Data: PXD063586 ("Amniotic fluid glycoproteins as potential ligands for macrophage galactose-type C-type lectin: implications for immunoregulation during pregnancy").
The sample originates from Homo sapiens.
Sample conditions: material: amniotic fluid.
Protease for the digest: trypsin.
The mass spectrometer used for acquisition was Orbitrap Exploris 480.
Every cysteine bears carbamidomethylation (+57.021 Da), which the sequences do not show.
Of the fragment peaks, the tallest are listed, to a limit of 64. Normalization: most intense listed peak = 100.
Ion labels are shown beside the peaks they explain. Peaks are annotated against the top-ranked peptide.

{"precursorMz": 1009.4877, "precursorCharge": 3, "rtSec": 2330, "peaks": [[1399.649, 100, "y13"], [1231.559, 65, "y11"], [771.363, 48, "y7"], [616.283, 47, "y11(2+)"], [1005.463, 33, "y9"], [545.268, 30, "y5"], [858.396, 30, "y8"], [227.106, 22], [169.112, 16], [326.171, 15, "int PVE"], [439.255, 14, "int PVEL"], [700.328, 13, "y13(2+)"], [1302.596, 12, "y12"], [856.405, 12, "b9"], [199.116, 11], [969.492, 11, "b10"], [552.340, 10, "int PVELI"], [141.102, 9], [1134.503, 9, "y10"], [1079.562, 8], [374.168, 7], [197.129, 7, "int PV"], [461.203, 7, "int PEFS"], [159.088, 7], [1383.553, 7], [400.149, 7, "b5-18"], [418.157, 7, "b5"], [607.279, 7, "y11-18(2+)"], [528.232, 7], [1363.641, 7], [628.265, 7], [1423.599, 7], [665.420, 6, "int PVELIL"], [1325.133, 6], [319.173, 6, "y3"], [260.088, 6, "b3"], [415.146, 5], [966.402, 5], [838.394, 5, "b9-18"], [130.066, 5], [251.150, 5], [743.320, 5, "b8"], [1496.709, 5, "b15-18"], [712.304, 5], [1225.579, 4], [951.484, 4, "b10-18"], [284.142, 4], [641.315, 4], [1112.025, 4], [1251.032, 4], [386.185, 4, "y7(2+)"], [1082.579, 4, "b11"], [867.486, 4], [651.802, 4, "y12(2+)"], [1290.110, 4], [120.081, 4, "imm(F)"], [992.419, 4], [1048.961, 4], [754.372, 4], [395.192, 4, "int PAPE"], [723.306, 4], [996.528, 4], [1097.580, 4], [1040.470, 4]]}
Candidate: SGDSAPVELILSDETLPAPEFSPEPESGR
Match probability: 0.99
Modified residues: none; Molecular formula: C131H204N32O50; Calculated mass: 3025.4404 Da; Precursor mass error: +0.3 ppm; Matched intensity: 73%; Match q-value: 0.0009; Source protein: Alpha-1B-glycoprotein (A1BG, P04217); Organism: Homo sapiens; Peptide ends: one end was not made by the enzyme; Order not shown by the fragments: S1-D3, S4-A5, P6-E8, S12-L16, P23-E24, P25-E26, S27-R29